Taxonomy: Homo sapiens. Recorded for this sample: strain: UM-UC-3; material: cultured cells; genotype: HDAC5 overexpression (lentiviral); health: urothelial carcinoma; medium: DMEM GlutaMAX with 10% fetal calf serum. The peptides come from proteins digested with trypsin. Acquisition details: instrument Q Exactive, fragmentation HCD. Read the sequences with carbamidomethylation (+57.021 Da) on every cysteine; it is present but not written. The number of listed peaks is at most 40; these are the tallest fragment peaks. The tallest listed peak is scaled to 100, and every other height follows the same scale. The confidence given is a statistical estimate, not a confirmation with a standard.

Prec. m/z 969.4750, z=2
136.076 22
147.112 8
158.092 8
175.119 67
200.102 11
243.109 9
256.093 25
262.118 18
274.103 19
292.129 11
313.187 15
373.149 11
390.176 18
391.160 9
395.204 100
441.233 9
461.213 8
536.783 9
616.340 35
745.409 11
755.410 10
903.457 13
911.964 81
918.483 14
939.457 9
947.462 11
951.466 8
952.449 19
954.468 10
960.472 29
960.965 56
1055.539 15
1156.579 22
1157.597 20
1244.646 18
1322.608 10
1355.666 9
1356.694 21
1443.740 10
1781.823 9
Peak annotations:
m/z 175.119: y1 +R
m/z 616.340: y6
m/z 536.783: y9 2+ +HYR
m/z 911.964: y16 2+
m/z 274.103: b3 +DSA
m/z 1322.608: b11
m/z 158.092: y1-NH3
m/z 755.410: y7-NH3
m/z 918.483: y8-NH3
m/z 1055.539: y9-NH3
m/z 1156.579: y10-NH3
m/z 1356.694: y12-NH3
m/z 903.457: y16-NH3 2+
m/z 256.093: b3-H2O
m/z 960.472: prec-H2O 2+
m/z 960.965: prec-NH3 2+
m/z 292.129: int(YQ)
m/z 136.076: imm Y
Rank 1: DSAYQSITHYRPVSASR (strong)
Modified residues: none; Theoretical neutral mass: 1936.9391 Da; Error: -1.9 ppm; Matched intensity: 57%; Bond coverage: 5 of 16; Organism: Homo sapiens